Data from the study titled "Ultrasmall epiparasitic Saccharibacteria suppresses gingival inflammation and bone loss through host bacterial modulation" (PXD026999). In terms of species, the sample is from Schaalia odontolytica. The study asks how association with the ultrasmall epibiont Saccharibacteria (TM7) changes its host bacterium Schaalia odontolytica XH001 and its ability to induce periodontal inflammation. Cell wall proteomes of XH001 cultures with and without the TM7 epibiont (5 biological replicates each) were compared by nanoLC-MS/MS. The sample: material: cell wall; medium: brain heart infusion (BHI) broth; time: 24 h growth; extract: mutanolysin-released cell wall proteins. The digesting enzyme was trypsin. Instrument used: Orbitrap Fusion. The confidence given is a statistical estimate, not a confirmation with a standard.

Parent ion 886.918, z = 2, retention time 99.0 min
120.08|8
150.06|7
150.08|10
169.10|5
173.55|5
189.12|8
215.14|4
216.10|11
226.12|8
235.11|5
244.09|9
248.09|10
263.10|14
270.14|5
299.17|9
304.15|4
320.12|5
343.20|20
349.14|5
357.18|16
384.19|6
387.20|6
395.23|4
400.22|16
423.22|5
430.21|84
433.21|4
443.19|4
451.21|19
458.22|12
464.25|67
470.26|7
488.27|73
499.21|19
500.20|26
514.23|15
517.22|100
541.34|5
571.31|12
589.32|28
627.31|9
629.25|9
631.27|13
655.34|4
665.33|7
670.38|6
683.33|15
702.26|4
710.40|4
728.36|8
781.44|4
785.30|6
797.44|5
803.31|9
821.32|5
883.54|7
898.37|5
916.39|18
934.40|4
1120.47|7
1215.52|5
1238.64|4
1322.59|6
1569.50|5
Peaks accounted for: 248.09 y2 +ND, 349.14 y3 +T, 517.22 y5 +PA, 631.27 y6 +N, 443.19 b5, 514.23 b6 +A, 627.31 b7 +L, 728.36 b8 +T, 499.21 y5-H2O, 500.20 y5-NH3, 270.14 internal PAT, 357.18 internal ELN, 384.19 internal NPAT
Possible identities:
- GAENAALTTAELNPATND [0.90]
Chemical formula: C72H117N21O31; Calculated monoisotopic mass: 1771.8224 Da; Explained intensity: 28%; Organism: Schaalia odontolytica